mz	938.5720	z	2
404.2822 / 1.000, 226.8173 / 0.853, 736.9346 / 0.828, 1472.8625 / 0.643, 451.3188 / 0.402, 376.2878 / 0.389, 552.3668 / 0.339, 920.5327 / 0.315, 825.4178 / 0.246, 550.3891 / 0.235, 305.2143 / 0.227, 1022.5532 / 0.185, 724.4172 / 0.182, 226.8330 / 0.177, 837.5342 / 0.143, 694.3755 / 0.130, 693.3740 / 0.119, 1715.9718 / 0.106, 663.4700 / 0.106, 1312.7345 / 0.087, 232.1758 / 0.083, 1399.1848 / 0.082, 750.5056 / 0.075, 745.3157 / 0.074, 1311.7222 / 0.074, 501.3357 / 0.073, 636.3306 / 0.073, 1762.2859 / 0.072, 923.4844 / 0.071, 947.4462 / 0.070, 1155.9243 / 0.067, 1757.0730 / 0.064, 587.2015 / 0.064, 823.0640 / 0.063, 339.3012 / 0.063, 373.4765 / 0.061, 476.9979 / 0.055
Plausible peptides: {"(+304.21)-VPPLAEQSSIVK(+304.21)": 0.99}
PTMs: a TMTpro tag on the N-terminus and a TMTpro tag on K12
Monoisotopic mass: 1875.1326 Da
Intensity explained: 53%
Backbone bonds with an ion: 7 of 11
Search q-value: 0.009
Species: Bdellovibrio bacteriovorus
Neutral mass: 1875.129 Da
Residues whose order the peaks leave open: P3-Q7
Peak assignments: b_1 at 404.2822, y_11^2 at 736.9346, y_11 at 1472.8625, y_1 at 451.3188, a_1 at 376.2878, y_2 at 550.3891, whole tag at 305.2143, y_5 at 837.5342, y_3 at 663.4700, y_4 at 750.5056, b_2 at 501.3357, internal PPLAEQ at 636.3306

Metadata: Sample from Bdellovibrio bacteriovorus HD100. Sample conditions: strain: HD100 and K-12 MG1655; material: cell pellet; genotype: wild type; medium: Ca/HEPES buffer. Digestion protease: trypsin. Data were collected on Orbitrap Fusion Lumos.